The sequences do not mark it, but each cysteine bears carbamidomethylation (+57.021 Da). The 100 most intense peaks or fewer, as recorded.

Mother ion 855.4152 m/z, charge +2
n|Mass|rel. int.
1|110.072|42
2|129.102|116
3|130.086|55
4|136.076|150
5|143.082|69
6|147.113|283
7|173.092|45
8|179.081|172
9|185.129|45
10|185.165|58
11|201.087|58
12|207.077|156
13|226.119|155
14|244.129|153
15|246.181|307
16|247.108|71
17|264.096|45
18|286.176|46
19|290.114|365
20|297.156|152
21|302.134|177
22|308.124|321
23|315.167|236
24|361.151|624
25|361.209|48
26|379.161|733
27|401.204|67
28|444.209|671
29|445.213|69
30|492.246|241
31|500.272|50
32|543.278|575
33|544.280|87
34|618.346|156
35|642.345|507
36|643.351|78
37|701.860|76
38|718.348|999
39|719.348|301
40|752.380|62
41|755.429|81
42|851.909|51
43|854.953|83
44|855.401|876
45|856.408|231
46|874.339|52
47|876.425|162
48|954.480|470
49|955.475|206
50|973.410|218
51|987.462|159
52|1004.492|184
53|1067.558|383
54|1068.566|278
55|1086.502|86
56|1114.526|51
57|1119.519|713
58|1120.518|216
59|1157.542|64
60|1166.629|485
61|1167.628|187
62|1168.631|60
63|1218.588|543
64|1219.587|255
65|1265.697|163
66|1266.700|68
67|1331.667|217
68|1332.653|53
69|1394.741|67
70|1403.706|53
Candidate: (carb)-YTALVDQEEKEDVK, probability 0.90
Calculated monoisotopic mass: 1708.8156 Da
Share of listed intensity explained: 42%
Backbone bonds with an ion: 11 of 13
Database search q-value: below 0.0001
From protein: ATP synthase peripheral stalk subunit d, mitochondrial (Atp5pd, Q9DCX2)
Protein positions: 86-99
Neutral mass: 1708.816 Da
Residues whose order the peaks leave open: K10-E11
Interpreted peaks: 147.11 (y1), 246.18 (y2), 361.21 (y3), 618.35 (y5), 876.43 (y7), 1004.49 (y8), 1119.52 (y9), 1218.59 (y10), 1331.67 (y11), 701.86 (y12 2+), 752.38 (y13 2+), 207.08 (b1), 308.12 (b2), 379.16 (b3), 492.25 (b4), 129.10 (y1-H2O), 130.09 (y1-NH3), 987.46 (y8-NH3), 290.11 (b2-H2O), 361.15 (b3-H2O), 179.08 (a1), 173.09 (int TA), 185.13 (int AL), 286.18 (int TAL), 136.08 (imm(Y)), 1120.52 (y9 iso1), 1219.59 (y10 iso1)

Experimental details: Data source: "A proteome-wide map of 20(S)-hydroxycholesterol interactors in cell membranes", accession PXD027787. The sample comes from Mus musculus. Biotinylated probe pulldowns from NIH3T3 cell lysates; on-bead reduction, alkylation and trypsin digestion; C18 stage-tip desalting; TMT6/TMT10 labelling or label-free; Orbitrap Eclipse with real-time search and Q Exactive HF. Sample conditions: strain: NIH3T3; material: cell lysate; extract: biotinylated 20(S)-hydroxycholesterol probe pulldown. Digestion was done with trypsin. Fragmentation was carried out by HCD.